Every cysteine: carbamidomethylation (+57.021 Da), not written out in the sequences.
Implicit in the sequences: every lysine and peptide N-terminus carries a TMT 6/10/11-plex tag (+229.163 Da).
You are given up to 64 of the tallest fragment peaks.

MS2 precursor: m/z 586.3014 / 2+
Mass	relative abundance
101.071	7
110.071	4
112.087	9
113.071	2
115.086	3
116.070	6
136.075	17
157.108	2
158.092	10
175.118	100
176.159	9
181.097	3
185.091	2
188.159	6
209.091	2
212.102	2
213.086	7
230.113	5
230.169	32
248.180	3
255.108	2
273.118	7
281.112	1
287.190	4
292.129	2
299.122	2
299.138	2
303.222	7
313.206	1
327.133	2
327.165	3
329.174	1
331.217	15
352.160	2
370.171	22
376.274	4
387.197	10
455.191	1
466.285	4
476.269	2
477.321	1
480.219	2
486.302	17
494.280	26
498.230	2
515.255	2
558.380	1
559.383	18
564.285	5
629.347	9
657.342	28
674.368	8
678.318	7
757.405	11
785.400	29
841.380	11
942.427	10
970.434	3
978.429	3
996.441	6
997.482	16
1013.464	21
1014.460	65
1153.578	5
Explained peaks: y1 (175.118), y3 (387.197), y4 (515.255), y5 (678.318), y6 (841.380), b1 (331.217), b2 (494.280), b3 (657.342), b4 (785.400), b6 (997.482), y1-H2O (157.108), y1-NH3 (158.092), y2-NH3 (273.118), y3-NH3 (370.171), y4-NH3 (498.230), b2-H2O (476.269), a1 (303.222), a2 (466.285), a3 (629.347), a4 (757.405), internal-PD-CO (185.091), internal-PD (213.086), internal-YQ (292.129), internal-YY-CO (299.138), internal-YY (327.133), internal-YYQ (455.191), Q immonium (101.071), R-NH3 immonium (112.087), Y immonium (136.075), intact tag (230.169)
Peptide call: TYYQPDR (98%)
PTMs: only the fixed ones | Molecular formula: C50[13C]4H79N12[15N]O16 | Theoretical neutral mass: 1170.5872 Da | Precursor mass error: +0.9 ppm | Intensity explained: 63% | Bonds covered: 5 of 6 | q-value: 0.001 | Protein match: Mitochondrial-processing peptidase subunit alpha (NEMVEDRAFT_v1g11103, A7SBN5) | Location: 216-222 | Protein's organism: Nematostella vectensis | Neutral mass: 1170.588 Da | Stretches of unproven order: P5-D6

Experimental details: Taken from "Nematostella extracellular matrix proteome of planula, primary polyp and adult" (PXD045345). Sample: Nematostella vectensis. The sample: material: decellularized mesoglea (extracellular matrix). Digestion protease: trypsin. Run on Q Exactive.